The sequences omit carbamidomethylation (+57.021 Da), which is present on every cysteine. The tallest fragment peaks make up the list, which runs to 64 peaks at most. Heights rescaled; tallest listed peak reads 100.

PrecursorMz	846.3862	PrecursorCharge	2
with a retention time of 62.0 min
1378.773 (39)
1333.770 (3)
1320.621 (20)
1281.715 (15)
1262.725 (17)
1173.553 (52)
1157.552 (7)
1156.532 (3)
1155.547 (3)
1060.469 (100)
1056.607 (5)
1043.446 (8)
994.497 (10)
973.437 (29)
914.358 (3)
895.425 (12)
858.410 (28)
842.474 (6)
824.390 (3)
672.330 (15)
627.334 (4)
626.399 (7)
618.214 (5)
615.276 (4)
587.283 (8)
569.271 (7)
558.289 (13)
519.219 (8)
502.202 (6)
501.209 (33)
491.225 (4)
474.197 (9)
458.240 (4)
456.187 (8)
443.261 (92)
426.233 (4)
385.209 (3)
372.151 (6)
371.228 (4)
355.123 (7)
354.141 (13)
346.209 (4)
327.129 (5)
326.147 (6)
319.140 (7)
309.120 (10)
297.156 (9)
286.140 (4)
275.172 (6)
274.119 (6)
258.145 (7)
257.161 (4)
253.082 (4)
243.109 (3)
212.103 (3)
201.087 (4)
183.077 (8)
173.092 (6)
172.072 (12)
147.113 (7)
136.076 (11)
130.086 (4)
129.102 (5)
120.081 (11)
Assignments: y1+ +K at 147.113, y2+ +Q at 275.172, y3+ +A at 346.209, y4+ +P at 443.261, y5+ +D at 558.289, y6+ +N at 672.330, y7+ +W at 858.410, y8+ +D at 973.437, y9+ +S at 1060.469, y10+ +L at 1173.553, y10++ at 587.283, y11+ +F at 1320.621, b2+ +EA at 201.087, b4+ +GN at 372.151, b5+ +F at 519.219, y1-H2O+ at 129.102, y1-NH3+ at 130.086, y2-H2O+ at 257.161, y2-NH3+ at 258.145, y4-NH3+ at 426.233, y9-NH3+ at 1043.446, y10-H2O+ at 1155.547, y10-NH3+ at 1156.532, b2-H2O+ at 183.077, b4-H2O+ at 354.141, b4-NH3+ at 355.123, b5-H2O+ at 501.209, b6-NH3+ at 615.276, a2+ at 173.092, a5+ at 491.225, internal-GN at 172.072, internal-AGN at 243.109, internal-PAQ at 297.156, internal-GNF at 319.140, internal-NDP at 327.129, imm F at 120.081
Putative peptide: EAGNFLSDWNDPAQK
Assignment confidence: 99%
PTMs: none | Theoretical neutral mass: 1690.7587 Da | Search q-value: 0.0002 | Specificity: one end was not made by the enzyme | Order taken from the database: E1-A2, G3-N4

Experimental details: Digested with trypsin. What were the spectra measured on? Orbitrap Exploris 480.